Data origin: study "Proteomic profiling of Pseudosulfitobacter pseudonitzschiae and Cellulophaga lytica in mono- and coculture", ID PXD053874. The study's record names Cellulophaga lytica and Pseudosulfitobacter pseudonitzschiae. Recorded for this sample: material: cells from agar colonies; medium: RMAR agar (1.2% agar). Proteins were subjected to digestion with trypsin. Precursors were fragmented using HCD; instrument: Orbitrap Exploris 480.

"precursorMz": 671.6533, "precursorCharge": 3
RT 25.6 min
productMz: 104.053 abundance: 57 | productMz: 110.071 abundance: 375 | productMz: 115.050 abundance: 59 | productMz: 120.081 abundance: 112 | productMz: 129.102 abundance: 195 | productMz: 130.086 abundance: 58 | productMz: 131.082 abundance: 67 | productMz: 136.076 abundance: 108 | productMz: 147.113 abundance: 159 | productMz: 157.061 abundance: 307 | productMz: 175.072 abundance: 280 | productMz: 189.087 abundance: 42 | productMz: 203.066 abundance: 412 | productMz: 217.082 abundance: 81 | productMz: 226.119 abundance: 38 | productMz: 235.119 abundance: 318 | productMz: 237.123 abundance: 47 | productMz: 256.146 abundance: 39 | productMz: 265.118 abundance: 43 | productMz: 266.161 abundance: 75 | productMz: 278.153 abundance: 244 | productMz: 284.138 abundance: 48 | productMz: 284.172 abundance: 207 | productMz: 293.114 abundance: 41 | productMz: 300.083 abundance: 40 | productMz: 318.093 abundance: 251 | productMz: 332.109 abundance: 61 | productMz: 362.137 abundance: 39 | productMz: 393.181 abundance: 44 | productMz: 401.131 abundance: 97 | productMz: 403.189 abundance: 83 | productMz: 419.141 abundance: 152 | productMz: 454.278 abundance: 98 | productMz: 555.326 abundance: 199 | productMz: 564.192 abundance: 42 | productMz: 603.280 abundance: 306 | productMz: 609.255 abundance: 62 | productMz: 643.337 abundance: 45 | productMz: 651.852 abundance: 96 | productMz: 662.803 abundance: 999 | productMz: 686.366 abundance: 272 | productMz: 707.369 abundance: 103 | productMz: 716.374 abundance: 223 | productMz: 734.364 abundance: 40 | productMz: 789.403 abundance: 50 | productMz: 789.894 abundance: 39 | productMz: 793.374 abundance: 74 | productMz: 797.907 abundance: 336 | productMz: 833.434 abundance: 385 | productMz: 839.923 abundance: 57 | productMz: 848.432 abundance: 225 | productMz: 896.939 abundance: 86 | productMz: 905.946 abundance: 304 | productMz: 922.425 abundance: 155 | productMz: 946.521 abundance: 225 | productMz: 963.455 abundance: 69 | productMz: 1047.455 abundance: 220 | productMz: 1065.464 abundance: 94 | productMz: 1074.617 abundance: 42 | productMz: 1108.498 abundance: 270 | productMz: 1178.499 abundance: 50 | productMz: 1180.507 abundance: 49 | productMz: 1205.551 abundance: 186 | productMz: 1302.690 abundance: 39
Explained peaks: y1 147.113, y2 284.172, y4 454.278, y5 555.326, y6 686.366, y7 833.434, y8 946.521, y9 1074.617, y11 1302.690, y11(2+) 651.852, y12(2+) 716.374, y13(2+) 797.907, y14(2+) 848.432, y15(2+) 905.946, y16(2+) 963.455, b2 203.066, b3 318.093, b4 419.141, b10 1180.507, y1-H2O 129.102, y1-NH3 130.086, y2-H2O 266.161, y11-NH3(2+) 643.337, y12-H2O(2+) 707.369, y14-NH3(2+) 839.923, y15-H2O(2+) 896.939, b3-H2O 300.083, b4-H2O 401.131, b5-H2O 564.192, a2 175.072, DT-CO internal 189.087, DT internal 217.082, TY-CO internal 237.123, TY internal 265.118, YE internal 293.114, DDT internal 332.109, Imm-M 104.053, Imm-H 110.071, Imm-F 120.081, Imm-Y 136.076
Possible identities: {"SDDTYENNKLFMTGLHK": "very high, 99%"}
PTMs: none | Formula: C87H133N23O30S | Monoisotopic mass: 2011.9309 Da | Error: +3.5 ppm | Share of listed intensity explained: 60% | Precursor neutral mass: 2011.938 Da | Stretches of unproven order: G14-L15
Probable second peptide in the scan: HPWEALSEDMK, 2+, precursor 671.81. Ions: b2 235.119, y2 278.153, y3 393.181, y5 609.255, b6 734.364, y7 793.374, y8 922.425, b9 1065.464, y9 1108.498, y10 1205.551